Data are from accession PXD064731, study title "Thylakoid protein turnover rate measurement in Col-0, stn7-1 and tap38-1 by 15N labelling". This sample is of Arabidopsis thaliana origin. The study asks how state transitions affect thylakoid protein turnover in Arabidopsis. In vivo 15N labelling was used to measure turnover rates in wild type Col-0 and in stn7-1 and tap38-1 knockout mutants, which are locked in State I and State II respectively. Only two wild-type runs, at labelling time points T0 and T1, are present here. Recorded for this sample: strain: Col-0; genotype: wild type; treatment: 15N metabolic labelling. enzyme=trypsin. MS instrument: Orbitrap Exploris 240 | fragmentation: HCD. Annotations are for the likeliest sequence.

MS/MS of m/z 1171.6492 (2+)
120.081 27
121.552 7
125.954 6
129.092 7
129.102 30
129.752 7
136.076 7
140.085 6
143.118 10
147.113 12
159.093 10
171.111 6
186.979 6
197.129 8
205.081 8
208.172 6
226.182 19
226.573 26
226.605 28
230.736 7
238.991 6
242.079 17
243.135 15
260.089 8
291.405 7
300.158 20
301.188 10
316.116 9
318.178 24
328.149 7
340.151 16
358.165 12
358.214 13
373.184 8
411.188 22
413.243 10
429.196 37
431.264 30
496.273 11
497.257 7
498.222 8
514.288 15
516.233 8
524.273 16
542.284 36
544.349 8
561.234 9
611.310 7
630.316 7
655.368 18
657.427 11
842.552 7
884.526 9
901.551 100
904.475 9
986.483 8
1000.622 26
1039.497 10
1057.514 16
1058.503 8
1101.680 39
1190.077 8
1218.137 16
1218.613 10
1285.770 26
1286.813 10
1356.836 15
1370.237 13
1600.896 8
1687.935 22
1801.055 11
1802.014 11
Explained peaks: 120.081: imm(F), 129.102: y1-H2O, 147.113: y1, 197.129: int VP, 243.135: b2, 300.158: int LDA, 316.116: int DEA, 318.178: y3, 340.151: b3-H2O, 358.165: b3, 358.214: int PFL, 411.188: b4-H2O, 413.243: int LDAL, 429.196: b4, 431.264: y4, 514.288: a5, 524.273: b5-H2O, 542.284: b5, 544.349: y5, 655.368: b6, 657.427: y6, 884.526: y8-NH3, 901.551: y8, 986.483: b9, 1000.622: y9, 1039.497: b10-H2O, 1057.514: b10, 1101.680: y10, 1285.770: y12, 1356.836: y13, 1600.896: y15, 1687.935: y16
Shortlist:
1) ELDALLSDEALATVPFLILGNK (very high)
Chemical formula: C107H176N24O34; Calculated monoisotopic mass: 2341.2781 Da; Intensity explained: 63%; Cleavages seen: 16 of 21; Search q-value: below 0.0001; Measured neutral mass: 2341.284 Da; Order taken from the database: E1-L2, D8-E9, L11-A12, P15-F16, G20-N21